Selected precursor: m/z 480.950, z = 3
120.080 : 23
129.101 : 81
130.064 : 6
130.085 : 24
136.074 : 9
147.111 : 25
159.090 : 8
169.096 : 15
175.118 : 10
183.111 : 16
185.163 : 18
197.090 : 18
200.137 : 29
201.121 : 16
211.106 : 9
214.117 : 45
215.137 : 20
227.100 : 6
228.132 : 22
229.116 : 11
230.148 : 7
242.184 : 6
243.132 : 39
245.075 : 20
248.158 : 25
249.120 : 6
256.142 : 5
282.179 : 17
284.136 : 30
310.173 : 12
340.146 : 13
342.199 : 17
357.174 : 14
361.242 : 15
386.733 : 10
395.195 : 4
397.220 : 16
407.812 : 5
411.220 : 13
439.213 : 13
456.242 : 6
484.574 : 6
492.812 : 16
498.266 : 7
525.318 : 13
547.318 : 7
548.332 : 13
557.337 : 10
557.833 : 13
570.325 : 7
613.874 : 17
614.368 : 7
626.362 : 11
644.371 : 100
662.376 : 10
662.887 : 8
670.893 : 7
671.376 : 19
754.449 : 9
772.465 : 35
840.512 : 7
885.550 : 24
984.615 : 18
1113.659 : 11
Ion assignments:
- y1, 147.111
- y2, 248.158
- y3, 361.242
- y4, 547.318
- y5, 644.371
- y6, 772.465
- y6++, 386.733
- y7, 885.550
- y8, 984.615
- y8++, 492.812
- y9, 1113.659
- y9++, 557.337
- y10++, 613.874
- y11++, 670.893
- b2, 214.117
- b4, 456.242
- y1-H2O, 129.101
- y1-NH3, 130.085
- y2-H2O, 230.148
- y5-H2O, 626.362
- y6-H2O, 754.449
- y9-H2O++, 548.332
- y11-NH3++, 662.376
- b2-NH3, 197.090
- b3-NH3, 310.173
- b4-NH3, 439.213
- int(NL-CO), 200.137
- int(EV-CO), 201.121
- int(EV-H2O), 211.106
- int(IT), 215.137
- int(NL), 228.132
- int(EV), 229.116
- int(IK), 242.184
- int(LE), 243.132
- int(PW-CO), 256.142
- int(PW), 284.136
- int(LEV), 342.199
- int(NLE), 357.174
- int(PWI), 397.220
- int(PWIT), 498.266
- immonium W, 159.090
- y9++ isotope, 557.833
Match: VNLEVIKPWITK as its M+1 isotope
Conf.: strong, 90%
Share of listed intensity explained: 77%
Cleavages seen: 11 of 11
Protein match: Serine/arginine repetitive matrix protein 1 (SRRM1, Q8IYB3)
Protein positions: 43-54
Organism: Homo sapiens
Observed mass: 1439.828 Da (M+1 peak)
Residues whose order the peaks leave open: none

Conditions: The biological source of the sample is Homo sapiens. Proteolysis: trypsin. Spectra were acquired by HCD fragmentation.